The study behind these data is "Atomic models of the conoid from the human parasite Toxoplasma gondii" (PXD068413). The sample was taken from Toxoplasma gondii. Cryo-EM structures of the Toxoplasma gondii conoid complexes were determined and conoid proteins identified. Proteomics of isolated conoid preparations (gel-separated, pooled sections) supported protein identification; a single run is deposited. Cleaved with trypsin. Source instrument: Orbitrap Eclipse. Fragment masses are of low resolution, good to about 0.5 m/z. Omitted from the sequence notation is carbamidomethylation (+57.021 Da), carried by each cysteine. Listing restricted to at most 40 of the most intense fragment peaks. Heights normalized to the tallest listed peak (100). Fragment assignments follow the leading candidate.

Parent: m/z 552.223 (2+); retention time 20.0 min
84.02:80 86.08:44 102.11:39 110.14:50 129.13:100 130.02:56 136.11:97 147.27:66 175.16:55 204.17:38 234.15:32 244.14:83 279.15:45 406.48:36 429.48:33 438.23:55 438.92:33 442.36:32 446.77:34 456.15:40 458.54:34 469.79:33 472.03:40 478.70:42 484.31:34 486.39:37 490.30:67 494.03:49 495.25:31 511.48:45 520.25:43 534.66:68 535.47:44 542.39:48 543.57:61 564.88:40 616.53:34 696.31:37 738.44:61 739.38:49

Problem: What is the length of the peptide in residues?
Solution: The peptide has 9 residues.

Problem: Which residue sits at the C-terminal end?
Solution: Lysine, i.e. K.

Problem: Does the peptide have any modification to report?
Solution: Yes, this peptide carries oxidation on M8.

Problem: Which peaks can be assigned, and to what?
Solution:
mz,ion
147.27,y1 +K
494.03,y4 +EAM(+15.99)
696.31,y6 +MA
279.15,b2 +YD
129.13,y1-18
543.57,parent-18^2

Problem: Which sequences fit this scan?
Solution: YDEMAEAM(+15.99)K
ID confidence: 0.95
Next best: YDEM(+15.99)AEAMK, 0.05
Localization is not certain.

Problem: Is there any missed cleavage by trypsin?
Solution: The peptide contains none.

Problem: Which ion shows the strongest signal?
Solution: The peak at m/z 129.13 belongs to y1-18, i.e. the last residue (K), charge 1+ after loss of water.

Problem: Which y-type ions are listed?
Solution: y1, y4 and y6.

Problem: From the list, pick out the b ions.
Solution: b2.